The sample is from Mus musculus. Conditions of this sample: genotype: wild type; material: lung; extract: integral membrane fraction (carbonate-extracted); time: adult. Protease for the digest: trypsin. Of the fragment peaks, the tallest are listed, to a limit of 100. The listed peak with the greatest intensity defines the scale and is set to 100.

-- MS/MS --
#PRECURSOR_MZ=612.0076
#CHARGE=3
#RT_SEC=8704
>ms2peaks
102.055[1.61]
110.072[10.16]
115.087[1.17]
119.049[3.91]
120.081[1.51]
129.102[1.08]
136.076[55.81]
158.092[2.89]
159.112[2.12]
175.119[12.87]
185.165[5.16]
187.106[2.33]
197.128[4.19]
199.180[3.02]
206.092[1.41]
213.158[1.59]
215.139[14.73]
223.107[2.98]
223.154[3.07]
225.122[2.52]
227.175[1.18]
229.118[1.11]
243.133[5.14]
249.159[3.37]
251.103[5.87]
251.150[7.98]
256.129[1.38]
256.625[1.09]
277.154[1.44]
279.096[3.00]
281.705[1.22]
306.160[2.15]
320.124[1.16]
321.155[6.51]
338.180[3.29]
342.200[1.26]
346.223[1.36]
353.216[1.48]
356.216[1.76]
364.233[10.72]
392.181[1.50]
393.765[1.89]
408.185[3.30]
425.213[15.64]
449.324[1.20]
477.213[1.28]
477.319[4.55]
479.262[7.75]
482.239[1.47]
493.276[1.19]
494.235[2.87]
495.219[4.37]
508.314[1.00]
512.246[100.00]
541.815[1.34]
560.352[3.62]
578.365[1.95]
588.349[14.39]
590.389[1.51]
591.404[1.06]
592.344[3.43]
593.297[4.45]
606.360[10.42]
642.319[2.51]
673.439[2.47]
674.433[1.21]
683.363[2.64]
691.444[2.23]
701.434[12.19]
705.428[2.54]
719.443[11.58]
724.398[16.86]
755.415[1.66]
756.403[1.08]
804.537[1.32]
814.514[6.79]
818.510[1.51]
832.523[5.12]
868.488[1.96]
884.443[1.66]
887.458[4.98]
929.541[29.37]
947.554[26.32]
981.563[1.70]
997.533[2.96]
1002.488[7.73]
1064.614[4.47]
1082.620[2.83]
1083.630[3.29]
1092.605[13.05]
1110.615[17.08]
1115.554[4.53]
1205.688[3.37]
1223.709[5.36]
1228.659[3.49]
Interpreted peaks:
175.12 → y1
338.18 → y2
425.21 → y3
512.25 → y4
256.63 → y4 2+
306.16 → y5 2+
724.40 → y6
887.46 → y7
1002.49 → y8
1228.66 → y10
683.36 → y11 2+
243.13 → b2
356.22 → b3
606.36 → b5
719.44 → b6
832.52 → b7
947.55 → b8
1110.62 → b9
1223.71 → b10
158.09 → y1-NH3
321.16 → y2-NH3
408.19 → y3-NH3
494.24 → y4-H2O
495.22 → y4-NH3
593.30 → y5-H2O
225.12 → b2-H2O
588.35 → b5-H2O
701.43 → b6-H2O
814.51 → b7-H2O
929.54 → b8-H2O
1092.61 → b9-H2O
1205.69 → b10-H2O
102.06 → a1
215.14 → a2
578.37 → a5
691.44 → a6
804.54 → a7
1082.62 → a9
159.11 → internal-VS-CO
185.17 → internal-LV-CO
187.11 → internal-VS
199.18 → internal-LL-CO
213.16 → internal-LV
223.11 → internal-SY-CO
223.15 → internal-LH-CO
227.18 → internal-LL
229.12 → internal-ID
249.16 → internal-YL-CO
251.10 → internal-SY
251.15 → internal-LH
277.15 → internal-YL
279.10 → internal-DY
342.20 → internal-LID
364.23 → internal-LLH
392.18 → internal-IDY
477.32 → internal-LLLH
479.26 → internal-HLID
110.07 → imm. H
136.08 → imm. Y
1083.63 → a9 iso1
Leading candidate: ELLLHLIDYLVSSYR (0.99)
Elemental formula: C86H136N20O24
Cleavages seen: 13 of 14
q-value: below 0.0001
Source protein: Carboxypeptidase M (Cpm, Q80V42)
Species: Mus musculus
Neutral mass: 1833.001 Da